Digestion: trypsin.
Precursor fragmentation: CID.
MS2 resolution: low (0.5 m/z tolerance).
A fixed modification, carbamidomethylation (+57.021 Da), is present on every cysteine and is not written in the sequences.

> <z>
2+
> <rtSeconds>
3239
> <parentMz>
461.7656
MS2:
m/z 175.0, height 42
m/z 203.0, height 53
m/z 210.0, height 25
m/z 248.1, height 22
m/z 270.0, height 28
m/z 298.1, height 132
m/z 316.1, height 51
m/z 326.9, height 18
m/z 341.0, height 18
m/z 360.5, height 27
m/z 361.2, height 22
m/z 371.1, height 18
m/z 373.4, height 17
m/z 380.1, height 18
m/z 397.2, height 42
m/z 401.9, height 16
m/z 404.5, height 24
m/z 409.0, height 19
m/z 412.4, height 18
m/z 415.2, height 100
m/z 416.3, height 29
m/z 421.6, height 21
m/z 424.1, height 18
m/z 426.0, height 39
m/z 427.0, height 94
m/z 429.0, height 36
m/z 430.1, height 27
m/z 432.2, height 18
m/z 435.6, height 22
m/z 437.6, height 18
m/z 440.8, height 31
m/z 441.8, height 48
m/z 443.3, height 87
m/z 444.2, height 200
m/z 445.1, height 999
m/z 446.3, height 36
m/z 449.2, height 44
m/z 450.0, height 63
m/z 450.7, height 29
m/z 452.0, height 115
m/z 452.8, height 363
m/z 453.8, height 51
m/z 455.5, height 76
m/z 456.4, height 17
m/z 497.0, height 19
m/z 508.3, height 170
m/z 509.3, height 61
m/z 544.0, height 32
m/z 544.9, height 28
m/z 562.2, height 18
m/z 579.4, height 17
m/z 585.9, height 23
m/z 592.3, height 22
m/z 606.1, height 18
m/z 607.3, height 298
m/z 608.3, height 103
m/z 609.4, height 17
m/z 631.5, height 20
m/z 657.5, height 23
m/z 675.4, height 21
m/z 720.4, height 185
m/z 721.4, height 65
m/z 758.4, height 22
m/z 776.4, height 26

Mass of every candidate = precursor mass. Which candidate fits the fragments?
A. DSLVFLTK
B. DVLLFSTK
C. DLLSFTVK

A, i.e. DSLVFLTK. Matches (b and y ions) = 13 for A, 5 for B and 4 for C.

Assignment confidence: 99%
Matched peaks:
- a2, 175.0
- b2, 203.0
- y2, 248.1
- b3-H2O, 298.1
- b3, 316.1
- y3, 361.2
- b4-H2O, 397.2
- b4, 415.2
- b4 isotope, 416.3
- precursor-H2O(2+), 452.8
- y4, 508.3
- y4 isotope, 509.3
- b5, 562.2
- y5, 607.3
- y5 isotope, 608.3
- b6, 675.4
- y6, 720.4
- y6 isotope, 721.4
- b7-H2O, 758.4
- b7, 776.4